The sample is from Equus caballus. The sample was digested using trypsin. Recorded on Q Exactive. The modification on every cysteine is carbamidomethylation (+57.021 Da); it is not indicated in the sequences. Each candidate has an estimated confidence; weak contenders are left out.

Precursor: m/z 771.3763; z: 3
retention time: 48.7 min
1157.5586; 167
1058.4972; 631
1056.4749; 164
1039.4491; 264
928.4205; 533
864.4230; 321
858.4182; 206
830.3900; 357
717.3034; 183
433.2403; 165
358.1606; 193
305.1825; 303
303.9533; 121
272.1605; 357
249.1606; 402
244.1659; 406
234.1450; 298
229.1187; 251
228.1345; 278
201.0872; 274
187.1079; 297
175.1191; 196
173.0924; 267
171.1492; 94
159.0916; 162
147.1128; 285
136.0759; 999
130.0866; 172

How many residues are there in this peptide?
A total of 21 residues.

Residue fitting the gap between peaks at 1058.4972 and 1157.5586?
Between the peaks lies a gap of 99.0614, matching valine (V), for which the residue mass is 99.0684.

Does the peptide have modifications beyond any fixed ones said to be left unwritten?
Yes. Mods: oxidation on M16.

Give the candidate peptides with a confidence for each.
1. AEDKDASLLDVVQGYM(+15.99)QQASK, 99%

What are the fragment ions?
130.0866 is y1-NH3, 136.0759 is immonium Y, 147.1128 is y1, 173.0924 is a2, 201.0872 is b2, 228.1345 is internal-VQ, 229.1187 is internal-LD, 234.1450 is y2, 272.1605 is internal-ASL, 305.1825 is y3, 433.2403 is y4, 717.3034 is b7, 830.3900 is b8, 864.4230 is y8-CH4SO, 928.4205 is y8, 1039.4491 is y9-NH3, 1056.4749 is y9, 1058.4972 is b10, 1157.5586 is b11